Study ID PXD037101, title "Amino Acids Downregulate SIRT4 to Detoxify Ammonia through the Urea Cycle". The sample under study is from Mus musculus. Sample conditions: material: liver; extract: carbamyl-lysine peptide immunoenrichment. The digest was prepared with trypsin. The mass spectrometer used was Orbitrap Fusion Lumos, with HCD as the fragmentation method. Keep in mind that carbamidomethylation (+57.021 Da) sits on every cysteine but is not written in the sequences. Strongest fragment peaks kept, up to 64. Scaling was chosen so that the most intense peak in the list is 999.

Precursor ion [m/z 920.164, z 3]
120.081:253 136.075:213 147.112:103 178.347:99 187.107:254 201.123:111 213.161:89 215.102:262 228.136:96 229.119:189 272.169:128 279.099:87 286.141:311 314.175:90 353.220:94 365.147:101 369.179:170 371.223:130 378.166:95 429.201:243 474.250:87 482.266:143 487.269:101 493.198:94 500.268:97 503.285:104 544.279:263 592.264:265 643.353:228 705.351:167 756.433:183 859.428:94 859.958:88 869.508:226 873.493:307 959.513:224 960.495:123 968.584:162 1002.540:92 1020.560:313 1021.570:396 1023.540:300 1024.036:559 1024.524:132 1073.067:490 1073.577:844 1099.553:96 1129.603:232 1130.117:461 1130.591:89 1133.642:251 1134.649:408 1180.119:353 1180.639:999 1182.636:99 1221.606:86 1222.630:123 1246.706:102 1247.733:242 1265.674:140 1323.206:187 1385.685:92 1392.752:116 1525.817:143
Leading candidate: unidentified
Measured neutral mass: 2757.470 Da